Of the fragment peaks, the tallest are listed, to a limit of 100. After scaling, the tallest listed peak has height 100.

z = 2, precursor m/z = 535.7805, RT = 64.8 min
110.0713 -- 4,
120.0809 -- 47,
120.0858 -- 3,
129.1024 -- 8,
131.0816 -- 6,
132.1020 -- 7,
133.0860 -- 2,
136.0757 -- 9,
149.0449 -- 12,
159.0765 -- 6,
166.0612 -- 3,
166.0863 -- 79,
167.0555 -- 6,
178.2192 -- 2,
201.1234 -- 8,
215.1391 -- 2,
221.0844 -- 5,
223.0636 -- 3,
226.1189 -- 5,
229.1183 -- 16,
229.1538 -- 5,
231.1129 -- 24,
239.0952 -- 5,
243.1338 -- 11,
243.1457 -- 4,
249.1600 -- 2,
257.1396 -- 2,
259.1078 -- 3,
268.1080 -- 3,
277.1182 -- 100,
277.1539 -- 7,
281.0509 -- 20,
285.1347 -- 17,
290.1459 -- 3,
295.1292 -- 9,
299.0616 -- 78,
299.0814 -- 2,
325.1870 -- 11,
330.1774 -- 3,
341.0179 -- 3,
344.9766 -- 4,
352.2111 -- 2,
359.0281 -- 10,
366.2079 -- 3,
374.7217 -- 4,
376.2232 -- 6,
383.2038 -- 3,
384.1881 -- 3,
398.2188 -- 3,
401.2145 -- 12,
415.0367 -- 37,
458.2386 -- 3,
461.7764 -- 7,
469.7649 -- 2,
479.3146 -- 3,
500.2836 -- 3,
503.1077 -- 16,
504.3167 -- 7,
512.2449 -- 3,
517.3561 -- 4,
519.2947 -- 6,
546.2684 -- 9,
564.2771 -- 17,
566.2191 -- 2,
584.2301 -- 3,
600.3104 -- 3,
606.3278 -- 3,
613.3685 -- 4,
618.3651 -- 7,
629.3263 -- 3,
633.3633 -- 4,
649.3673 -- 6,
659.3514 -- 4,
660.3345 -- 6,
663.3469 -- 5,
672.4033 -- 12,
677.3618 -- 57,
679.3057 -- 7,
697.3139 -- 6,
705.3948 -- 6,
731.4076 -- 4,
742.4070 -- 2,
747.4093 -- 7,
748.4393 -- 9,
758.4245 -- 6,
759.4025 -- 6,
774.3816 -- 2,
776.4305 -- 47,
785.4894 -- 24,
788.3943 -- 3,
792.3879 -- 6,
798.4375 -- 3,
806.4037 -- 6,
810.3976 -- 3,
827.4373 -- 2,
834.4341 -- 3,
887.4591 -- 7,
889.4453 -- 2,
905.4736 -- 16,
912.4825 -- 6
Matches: {"ASNKYLVEF": "99%"}
Modified residues: none | Precursor error: +1.9 ppm | Cleavages seen: 7 of 8 | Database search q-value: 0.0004 | Protein: Proteasomal ubiquitin receptor ADRM1 (ADRM1, Q16186) | Protein's organism: Homo sapiens | Observed mass: 1069.546 Da | Order not fixed by the main ion series: A1-S2
Ions assigned:
y2-H2O	277.1182
y1	166.0863
b6	677.3618
b7	776.4305
F immonium	120.0809
b5	564.2771
b8	905.4736
internal-VE	229.1183
b4	401.2145
b5-H2O	546.2684
y2	295.1292
a7	748.4393
Y immonium	136.0757
internal-VE-CO	201.1234
b8-H2O	887.4591
internal-KYLV	504.3167
internal-YL	277.1539
b7-H2O	758.4245
b6-NH3	660.3345
a2	131.0816
b2	159.0765
b7-NH3	759.4025
internal-NKYL	519.2947
internal-YLV	376.2232
y7	912.4825
a6	649.3673
internal-NK	243.1457
b6-H2O	659.3514
b4-NH3	384.1881
y6	798.4375
b4-H2O	383.2038
b6-H2O++	330.1774
internal-YL-CO	249.1600

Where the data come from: Sample: Homo sapiens. Sample conditions: extract: HLA-I bound peptides (immunoprecipitation). No protease was added before measurement. Precursors were fragmented using HCD; instrument: Orbitrap Fusion Lumos.